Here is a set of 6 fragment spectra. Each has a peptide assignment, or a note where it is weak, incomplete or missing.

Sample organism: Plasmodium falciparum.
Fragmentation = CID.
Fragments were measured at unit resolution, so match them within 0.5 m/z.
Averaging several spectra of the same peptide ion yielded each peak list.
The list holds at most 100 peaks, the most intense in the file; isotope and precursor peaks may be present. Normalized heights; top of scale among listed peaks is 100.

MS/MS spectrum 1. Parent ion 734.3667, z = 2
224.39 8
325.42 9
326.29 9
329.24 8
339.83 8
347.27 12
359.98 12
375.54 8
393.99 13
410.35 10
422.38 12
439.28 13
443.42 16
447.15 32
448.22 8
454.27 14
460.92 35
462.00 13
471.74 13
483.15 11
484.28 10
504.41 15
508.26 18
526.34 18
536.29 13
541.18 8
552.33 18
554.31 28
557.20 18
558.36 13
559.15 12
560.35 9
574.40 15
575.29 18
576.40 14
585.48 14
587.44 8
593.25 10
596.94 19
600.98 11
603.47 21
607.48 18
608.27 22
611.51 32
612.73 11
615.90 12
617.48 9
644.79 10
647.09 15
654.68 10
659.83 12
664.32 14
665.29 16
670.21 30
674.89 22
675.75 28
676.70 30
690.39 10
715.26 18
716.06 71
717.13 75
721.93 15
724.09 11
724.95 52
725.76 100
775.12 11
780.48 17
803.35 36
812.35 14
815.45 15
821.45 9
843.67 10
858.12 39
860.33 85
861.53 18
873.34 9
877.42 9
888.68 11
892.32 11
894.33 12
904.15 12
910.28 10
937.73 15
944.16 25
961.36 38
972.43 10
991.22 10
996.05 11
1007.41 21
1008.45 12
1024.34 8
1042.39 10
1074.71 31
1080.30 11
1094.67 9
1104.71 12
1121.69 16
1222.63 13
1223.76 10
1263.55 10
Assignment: VFM[Oxidation]ITGDNINTAR, probability 0.99
Fragment annotation: y3 347.27, y5-NH3 557.20, y5 574.40, b5 608.27, y11^2 611.51, b6 665.29, precursor-H2O^2 725.76, y7 803.35, y8 860.33, b8 894.33, y9 961.36, b9 1007.41, b9+i 1008.45, y10 1074.71

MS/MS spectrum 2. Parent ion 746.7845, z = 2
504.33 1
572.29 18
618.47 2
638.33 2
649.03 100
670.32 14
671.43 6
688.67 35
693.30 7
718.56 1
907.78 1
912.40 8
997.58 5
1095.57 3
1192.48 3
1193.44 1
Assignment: HYS[Phospho]LGGQPSSS[Phospho]GR, probability 0.30 / HYS[Phospho]LGGQPSS[Phospho]SGR, probability 0.25 / HYS[Phospho]LGGQPS[Phospho]SSGR, probability 0.15 / HY[Phospho]SLGGQPSSS[Phospho]GR, probability 0.10
Fragment annotation (top candidate): y6-H3PO4 572.29, b5 638.33, y6 670.32, y6+i 671.43, y9 912.40, y11 1192.48, y11+i 1193.44

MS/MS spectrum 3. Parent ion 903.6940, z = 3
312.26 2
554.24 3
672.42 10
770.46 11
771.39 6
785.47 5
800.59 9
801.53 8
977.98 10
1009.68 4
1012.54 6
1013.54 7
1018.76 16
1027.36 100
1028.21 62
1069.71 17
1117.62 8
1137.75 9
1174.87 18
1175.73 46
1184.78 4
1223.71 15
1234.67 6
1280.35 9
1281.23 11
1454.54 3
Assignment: NKYNTYDKDIC[Carbamidomethyl]S[Phospho]DIELT[Phospho]DIDN, probability 0.30 / NKYNT[Phospho]YDKDIC[Carbamidomethyl]SDIELT[Phospho]DIDN, probability 0.25 / NKYNTY[Phospho]DKDIC[Carbamidomethyl]SDIELT[Phospho]DIDN, probability 0.10 / NKY[Phospho]NTYDKDIC[Carbamidomethyl]SDIELT[Phospho]DIDN, probability 0.10
Fragment annotation (top candidate): y6-H3PO4 672.42, y6 770.46, y6+i 771.39, b13-H3PO4^2 800.59, b16-H3PO4^2 977.98, b8-H2O 1009.68, y8 1012.54, b16^2 or b8 1027.36, b17^2 1117.62, b18^2 1174.87, b20-H2O^2 1280.35, y11 1454.54

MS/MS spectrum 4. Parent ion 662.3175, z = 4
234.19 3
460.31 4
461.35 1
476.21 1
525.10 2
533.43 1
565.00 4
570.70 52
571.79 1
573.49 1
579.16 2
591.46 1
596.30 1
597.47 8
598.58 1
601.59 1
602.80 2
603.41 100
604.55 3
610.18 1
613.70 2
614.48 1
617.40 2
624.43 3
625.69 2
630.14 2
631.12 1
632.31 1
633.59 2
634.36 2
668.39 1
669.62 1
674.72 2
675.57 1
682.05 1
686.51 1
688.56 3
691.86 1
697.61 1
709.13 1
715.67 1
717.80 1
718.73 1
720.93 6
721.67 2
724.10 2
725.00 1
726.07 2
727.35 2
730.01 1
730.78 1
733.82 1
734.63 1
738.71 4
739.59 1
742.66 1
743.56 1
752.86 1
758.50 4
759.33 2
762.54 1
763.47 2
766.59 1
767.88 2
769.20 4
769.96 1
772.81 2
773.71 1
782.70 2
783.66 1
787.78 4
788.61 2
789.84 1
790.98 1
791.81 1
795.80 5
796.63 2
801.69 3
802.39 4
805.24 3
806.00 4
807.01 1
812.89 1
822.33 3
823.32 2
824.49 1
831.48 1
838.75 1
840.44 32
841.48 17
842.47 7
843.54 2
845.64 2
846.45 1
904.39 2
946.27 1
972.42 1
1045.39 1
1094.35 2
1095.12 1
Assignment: LMELHTDPKEES[Phospho]GKNVNALPESK, probability 0.98
Source protein: Small ribosomal subunit protein eS1 (RPS3A, O97313)
Location: 228-250
Taxon: Plasmodium falciparum
Fragment annotation: y2 234.19, y4 460.31, y4+i 461.35, y15^3 or y16-H3PO4^3 570.70, y16^3 603.41, b5 624.43, y7 758.50, y7+i 759.33, b7 840.44, b7+i 841.48

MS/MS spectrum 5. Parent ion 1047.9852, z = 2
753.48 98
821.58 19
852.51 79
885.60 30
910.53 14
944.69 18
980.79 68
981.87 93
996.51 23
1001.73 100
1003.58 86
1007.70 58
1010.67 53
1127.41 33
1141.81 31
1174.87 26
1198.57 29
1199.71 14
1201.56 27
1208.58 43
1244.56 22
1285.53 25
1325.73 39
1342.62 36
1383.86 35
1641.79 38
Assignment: LLVEGNS[Phospho]SDTFVDSSIGFK, probability 0.30 / LLVEGNSS[Phospho]DTFVDSSIGFK, probability 0.25 / LLVEGNSSDT[Phospho]FVDSSIGFK, probability 0.05
Fragment annotation (top candidate): y7 753.48, y8 852.51, y16^2 885.60, y11-NH3 1198.57, y11-NH3+i 1199.71, b12-H3PO4 1244.56, y12-NH3 1285.53, b12 1342.62

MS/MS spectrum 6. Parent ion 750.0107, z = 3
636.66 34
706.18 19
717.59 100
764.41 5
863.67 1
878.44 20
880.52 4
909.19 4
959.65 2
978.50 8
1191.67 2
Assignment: none found